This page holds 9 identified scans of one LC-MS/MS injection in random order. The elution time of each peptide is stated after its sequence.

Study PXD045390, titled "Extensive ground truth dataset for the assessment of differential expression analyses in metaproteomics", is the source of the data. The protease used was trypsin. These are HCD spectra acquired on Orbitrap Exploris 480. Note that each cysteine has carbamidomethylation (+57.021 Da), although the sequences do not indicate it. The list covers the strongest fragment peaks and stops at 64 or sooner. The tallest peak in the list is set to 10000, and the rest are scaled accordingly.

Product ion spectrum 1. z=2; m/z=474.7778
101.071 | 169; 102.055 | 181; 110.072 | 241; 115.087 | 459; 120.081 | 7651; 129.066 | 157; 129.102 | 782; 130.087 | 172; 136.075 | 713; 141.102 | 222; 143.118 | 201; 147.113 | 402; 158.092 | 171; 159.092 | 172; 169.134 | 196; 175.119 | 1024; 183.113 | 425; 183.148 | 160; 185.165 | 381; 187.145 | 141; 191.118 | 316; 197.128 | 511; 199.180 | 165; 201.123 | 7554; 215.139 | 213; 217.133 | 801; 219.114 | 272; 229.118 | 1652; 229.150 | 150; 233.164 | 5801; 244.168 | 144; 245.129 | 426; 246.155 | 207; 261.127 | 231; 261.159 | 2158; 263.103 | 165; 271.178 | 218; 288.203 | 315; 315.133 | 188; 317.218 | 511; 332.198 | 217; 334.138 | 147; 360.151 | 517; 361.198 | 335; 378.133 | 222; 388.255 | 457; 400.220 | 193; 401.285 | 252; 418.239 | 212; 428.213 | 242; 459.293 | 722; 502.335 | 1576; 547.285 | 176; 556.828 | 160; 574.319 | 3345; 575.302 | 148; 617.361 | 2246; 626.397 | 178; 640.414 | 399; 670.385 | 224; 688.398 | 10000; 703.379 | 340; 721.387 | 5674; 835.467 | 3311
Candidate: LFADTLLR
Posterior probability: 99%
Close rivals: none close
Fragment assignments: y6 688.398, imm F 120.081, a2 233.164, y7 835.467, y5 617.361, b2 261.159, y4 502.335, y1 175.119, internal-TL-H2O 197.128, internal-FA-CO 191.118, y2 288.203, internal-FA 219.114, y3 401.285, y6-H2O 670.385, y2-NH3 271.178, b3 332.198, internal-TL 215.139, y7^2 418.239, y1-NH3 158.092, internal-FAD 334.138, internal-TL-CO 187.145
Likely also present: DLFDAAGLK (2+), giving y1 147.113, b2 229.118, y3 317.218, y4 388.255, y5 459.293, y6 574.319, y7 721.387
RT (min): 92.4

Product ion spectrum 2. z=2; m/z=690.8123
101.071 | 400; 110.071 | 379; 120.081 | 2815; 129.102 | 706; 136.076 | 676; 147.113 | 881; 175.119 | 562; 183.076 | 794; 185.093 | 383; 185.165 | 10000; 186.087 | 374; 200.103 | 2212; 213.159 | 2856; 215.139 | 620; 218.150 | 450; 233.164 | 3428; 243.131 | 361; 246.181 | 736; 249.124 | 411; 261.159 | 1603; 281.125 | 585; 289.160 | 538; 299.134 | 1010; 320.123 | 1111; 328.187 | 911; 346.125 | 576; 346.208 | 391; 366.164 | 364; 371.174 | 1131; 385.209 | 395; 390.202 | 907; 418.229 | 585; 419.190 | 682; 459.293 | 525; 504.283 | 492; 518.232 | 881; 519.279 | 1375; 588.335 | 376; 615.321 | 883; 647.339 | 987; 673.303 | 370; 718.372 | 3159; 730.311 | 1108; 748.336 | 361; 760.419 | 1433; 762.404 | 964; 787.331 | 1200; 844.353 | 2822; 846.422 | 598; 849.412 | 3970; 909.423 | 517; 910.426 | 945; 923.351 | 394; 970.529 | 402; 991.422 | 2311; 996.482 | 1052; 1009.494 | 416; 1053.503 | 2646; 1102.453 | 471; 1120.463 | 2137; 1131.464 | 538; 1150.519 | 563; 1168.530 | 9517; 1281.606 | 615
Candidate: FIEFGGPDGGDGGR
Posterior probability: 99%
Close rivals: none close
Fragment assignments: a2 233.164, y10 844.353, imm F 120.081, y11 991.422, y12 1120.463, b2 261.159, y9 787.331, y8 730.311, b3 390.202, y6 518.232, y1 175.119, b12-H2O 1131.464, y3 289.160, y12-H2O 1102.453
Likely also present: VIDGFMAQTGDVK (2+), giving y1 147.113, b2 213.159, y2 246.181, b3 328.187, b4 385.209, y4 418.229, y5 519.279, y6 647.339, y7 718.372, y8 849.412, y9 996.482, y10 1053.503, y11 1168.530, y12 1281.606
RT (min): 77.6

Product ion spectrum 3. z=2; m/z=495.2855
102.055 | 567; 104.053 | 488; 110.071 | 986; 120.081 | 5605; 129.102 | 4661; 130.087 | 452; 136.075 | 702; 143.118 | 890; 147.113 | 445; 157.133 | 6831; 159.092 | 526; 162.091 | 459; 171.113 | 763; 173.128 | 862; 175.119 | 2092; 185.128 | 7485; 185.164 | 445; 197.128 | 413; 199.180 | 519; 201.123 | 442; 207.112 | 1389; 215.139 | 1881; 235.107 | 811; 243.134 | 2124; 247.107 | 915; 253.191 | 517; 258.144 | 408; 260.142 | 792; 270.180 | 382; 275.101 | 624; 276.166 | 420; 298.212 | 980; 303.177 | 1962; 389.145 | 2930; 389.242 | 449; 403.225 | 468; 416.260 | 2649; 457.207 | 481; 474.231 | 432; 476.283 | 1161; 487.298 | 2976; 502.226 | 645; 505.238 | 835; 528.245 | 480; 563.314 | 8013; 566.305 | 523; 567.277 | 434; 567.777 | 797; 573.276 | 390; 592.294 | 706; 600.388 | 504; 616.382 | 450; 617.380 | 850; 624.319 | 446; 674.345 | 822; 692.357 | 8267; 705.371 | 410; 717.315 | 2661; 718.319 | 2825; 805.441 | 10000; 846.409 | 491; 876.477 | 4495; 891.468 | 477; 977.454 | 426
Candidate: LALESSLTR
Posterior probability: 99%
Close rivals: none close
Fragment assignments: y7 805.441, y6 692.357, y5 563.314, b2 185.128, a2 157.133, y8 876.477, internal-LE 243.134, y1 175.119, internal-LT 215.139, y4 476.283, b3 298.212, internal-SL-CO 173.128, y6-H2O 674.345, imm E 102.055, y7^2 403.225, internal-SL 201.123, y2 276.166, internal-LT-H2O 197.128
RT (min): 66.2

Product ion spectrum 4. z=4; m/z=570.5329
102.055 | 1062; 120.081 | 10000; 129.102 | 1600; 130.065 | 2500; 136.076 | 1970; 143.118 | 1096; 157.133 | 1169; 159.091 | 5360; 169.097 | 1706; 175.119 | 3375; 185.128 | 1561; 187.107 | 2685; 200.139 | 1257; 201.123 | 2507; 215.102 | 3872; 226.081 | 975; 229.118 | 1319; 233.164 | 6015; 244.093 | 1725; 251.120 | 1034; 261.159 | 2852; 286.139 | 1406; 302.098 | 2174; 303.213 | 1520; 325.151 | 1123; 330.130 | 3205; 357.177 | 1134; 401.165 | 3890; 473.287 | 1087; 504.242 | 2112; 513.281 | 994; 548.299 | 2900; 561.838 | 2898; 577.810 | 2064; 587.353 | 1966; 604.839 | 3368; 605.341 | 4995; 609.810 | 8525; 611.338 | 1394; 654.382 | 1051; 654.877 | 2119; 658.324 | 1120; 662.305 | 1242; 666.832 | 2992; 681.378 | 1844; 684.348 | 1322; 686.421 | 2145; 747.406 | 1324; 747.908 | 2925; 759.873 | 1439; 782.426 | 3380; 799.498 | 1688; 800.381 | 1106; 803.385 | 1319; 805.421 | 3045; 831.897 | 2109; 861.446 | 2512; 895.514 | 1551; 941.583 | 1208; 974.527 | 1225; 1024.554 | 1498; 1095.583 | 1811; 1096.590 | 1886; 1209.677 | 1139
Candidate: FLENLGSWNPM[Oxidation]LAKDDEKR
Posterior probability: 99%
Close rivals: none close
Fragment assignments: imm F 120.081, y10^2 609.810, a2 233.164, imm W 159.091, y1 175.119, y11^2 666.832, b2 261.159, y7 861.446, b4 504.242, y14^2 831.897, y10-CH4SO^2 577.810, y2 303.213, y12^2 759.873, y13^2 803.385, y5 662.305, y8 974.527, internal-LEN 357.177, y11-NH3^2 658.324, imm E 102.055
Likely also present: VDDAVLAELTAHQAVR (3+), giving b2 215.102, b3 330.130, b4 401.165, y6 681.378, y7 782.426, y8 895.514, y9 1024.554, y10 1095.583
RT (min): 88.9

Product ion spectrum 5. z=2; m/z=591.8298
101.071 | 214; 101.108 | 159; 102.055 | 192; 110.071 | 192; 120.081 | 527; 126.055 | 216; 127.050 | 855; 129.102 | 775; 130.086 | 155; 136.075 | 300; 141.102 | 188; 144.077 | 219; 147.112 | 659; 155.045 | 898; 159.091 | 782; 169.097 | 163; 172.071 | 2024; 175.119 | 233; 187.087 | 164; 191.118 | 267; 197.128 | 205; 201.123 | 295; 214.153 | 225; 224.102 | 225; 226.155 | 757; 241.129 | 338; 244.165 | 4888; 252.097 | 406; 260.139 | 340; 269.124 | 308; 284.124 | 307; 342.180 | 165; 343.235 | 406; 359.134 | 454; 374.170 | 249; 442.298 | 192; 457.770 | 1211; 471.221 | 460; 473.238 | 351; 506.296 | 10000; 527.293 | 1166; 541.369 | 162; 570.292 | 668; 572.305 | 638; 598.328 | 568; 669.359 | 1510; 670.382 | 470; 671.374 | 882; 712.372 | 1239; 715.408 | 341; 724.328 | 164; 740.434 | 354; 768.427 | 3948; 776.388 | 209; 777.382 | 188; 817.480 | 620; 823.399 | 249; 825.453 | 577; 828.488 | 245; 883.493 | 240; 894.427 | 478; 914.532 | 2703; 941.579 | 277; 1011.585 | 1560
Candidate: GNPPFEVVVPK
Posterior probability: 99%
Close rivals: none close
Fragment assignments: y9^2 506.296, y2 244.165, y8 914.532, b2 172.071, y9 1011.585, internal-PPFEVV 669.359, y8^2 457.770, b2-NH3 155.045, internal-PFEVVV 671.374, y1-H2O 129.102, y2-H2O 226.155, internal-PPFEV 570.292, y1 147.112, internal-PFEVV 572.305, y7 817.480, imm F 120.081, internal-PPFE 471.221, b3-NH3 252.097, y3 343.235, internal-PFEV 473.238, a3 241.129, b3 269.124, internal-PFE 374.170, b8-NH3 823.399, a2 144.077, internal-VP 197.128, y4 442.298, imm E 102.055, internal-PPF 342.180, b7-NH3 724.328, y5 541.369, imm K 101.108, y1-NH3 130.086
Likely also present: DGWLNAPPGTR (2+), giving y1 175.119, b3 359.134, y5 527.293, y6 598.328, y7 712.372, y8 825.453
RT (min): 85.9

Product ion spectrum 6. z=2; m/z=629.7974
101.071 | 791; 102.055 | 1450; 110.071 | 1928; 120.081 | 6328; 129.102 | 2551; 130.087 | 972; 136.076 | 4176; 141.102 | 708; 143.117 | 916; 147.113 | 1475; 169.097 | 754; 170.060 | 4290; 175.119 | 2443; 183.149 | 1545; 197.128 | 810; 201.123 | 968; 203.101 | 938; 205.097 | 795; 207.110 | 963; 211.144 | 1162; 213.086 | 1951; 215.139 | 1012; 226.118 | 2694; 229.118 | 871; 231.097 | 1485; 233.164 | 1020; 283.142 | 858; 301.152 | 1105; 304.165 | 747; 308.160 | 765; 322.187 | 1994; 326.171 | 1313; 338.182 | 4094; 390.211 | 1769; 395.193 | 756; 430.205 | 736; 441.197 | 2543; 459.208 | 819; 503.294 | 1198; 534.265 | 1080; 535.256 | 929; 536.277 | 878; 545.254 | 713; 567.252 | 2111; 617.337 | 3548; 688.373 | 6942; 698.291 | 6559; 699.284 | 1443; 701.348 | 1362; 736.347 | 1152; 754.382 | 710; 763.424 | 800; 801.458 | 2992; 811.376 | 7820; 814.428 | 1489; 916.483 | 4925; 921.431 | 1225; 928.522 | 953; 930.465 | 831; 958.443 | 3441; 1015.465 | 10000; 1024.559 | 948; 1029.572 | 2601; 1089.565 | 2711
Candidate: GSVGFLMNDYR
Posterior probability: 99%
Close rivals: none close
Fragment assignments: y8 1015.465, y6 811.376, y5 698.291, imm F 120.081, imm Y 136.076, y2 338.182, y7 958.443, b3-H2O 226.118, y1 175.119, y4 567.252, b4 301.152, b4-H2O 283.142, internal-GF 205.097, internal-VGF 304.165, b5-H2O 430.205
Likely also present: ETLDLANLSGAR (2+), giving b2 231.097, y4 390.211, b4 459.208, y5 503.294, y6 617.337, y7 688.373, y8 801.458, y9 916.483, y10 1029.572
RT (min): 85.2

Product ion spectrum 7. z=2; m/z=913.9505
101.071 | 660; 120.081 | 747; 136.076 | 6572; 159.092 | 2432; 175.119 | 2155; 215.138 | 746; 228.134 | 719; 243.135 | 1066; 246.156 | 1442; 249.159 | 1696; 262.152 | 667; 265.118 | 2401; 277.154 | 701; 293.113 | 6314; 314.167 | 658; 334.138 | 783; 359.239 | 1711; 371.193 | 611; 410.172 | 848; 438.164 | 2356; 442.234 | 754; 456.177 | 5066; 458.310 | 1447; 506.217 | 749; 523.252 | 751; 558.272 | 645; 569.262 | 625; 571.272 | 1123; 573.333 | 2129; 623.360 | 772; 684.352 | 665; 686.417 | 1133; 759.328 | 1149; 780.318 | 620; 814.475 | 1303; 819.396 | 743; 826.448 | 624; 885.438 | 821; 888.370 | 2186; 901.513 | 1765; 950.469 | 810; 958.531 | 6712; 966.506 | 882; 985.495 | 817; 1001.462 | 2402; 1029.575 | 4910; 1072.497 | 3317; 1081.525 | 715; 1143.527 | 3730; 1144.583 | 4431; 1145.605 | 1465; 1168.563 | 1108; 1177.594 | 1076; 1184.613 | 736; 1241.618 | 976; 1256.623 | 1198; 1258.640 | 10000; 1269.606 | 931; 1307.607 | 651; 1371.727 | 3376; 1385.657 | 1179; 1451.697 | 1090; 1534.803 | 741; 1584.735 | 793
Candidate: EYYINDAGSQIDVLAR
Posterior probability: 99%
Close rivals: none close
Fragment assignments: y12 1258.640, y9 958.531, imm Y 136.076, b2 293.113, b3 456.177, y10 1029.575, y11 1144.583, y13 1371.727, a2 265.118, b3-H2O 438.164, y1 175.119, y5 573.333, y8 901.513, y3 359.239, internal-YI-CO 249.159, y4 458.310, y2 246.156, y7 814.475, y6 686.417, y12-NH3 1241.618, y14 1534.803, internal-IN 228.134, internal-YI 277.154, imm Q 101.071, b4 569.262, b6-H2O 780.318
RT (min): 101.1

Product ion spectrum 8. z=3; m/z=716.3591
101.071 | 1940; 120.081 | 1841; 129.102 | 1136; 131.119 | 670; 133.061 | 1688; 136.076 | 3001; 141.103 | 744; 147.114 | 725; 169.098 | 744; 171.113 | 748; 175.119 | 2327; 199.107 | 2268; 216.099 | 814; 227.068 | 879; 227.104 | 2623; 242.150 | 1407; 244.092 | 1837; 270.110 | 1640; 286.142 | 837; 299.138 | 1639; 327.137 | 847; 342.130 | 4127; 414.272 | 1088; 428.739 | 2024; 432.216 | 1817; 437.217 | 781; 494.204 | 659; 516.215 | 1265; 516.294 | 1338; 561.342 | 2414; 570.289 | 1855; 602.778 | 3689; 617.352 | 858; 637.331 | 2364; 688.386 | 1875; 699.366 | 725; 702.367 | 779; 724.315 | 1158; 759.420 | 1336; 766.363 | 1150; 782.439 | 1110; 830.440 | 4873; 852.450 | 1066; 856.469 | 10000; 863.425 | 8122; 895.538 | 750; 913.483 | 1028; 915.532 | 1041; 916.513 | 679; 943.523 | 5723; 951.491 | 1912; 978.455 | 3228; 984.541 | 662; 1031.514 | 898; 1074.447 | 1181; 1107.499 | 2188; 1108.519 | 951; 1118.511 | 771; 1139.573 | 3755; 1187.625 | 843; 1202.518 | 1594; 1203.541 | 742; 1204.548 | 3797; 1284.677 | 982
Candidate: KTAIFPGDLPEDPESLFDR
Posterior probability: 99%
Close rivals: none close
Fragment assignments: y7 863.425, b9 943.523, b8 830.440, internal-PED 342.130, y10 1204.548, y10^2 602.778, y8 978.455, b5 561.342, y5 637.331, y1 175.119, y9 1107.499, imm F 120.081, y7^2 432.216, internal-PGD 270.110, b4 414.272, a9 915.532, internal-GDL 286.142, y3 437.217
RT (min): 115.6

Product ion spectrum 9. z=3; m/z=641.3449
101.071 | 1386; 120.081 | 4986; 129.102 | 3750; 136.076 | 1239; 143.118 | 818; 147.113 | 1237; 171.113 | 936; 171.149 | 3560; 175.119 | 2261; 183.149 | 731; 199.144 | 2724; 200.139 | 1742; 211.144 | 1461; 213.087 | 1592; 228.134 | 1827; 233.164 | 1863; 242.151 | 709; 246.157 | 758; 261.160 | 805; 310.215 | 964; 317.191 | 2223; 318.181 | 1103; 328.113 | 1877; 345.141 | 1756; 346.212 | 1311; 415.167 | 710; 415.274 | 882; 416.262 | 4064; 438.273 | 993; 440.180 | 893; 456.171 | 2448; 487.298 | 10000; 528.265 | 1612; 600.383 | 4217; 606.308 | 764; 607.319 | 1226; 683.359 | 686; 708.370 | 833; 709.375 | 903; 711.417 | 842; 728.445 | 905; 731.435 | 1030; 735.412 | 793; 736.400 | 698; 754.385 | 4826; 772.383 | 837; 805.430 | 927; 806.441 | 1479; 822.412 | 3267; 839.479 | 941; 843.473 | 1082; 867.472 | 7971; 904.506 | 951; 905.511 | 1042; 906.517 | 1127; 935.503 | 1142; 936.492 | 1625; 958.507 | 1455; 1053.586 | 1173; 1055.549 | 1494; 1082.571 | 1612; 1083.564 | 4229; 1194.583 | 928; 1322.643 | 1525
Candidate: IGLDHFALPDDQLAVAAR
Posterior probability: 99%
Close rivals: none close
Fragment assignments: y5 487.298, b8 867.472, imm F 120.081, b7 754.385, y6 600.383, y4 416.262, internal-PDDQ 456.171, y1 175.119, y3 317.191, internal-PDD 328.113, internal-PD 213.087, b12 1322.643, y10 1055.549, internal-LP 211.144, y9 958.507, imm Q 101.071, y8 843.473, a8 839.479, b2 171.113, b11 1194.583, y7 728.445, y7-NH3 711.417, a2 143.118, y2 246.157, internal-LP-CO 183.149, internal-QL 242.151, b6 683.359
RT (min): 107.5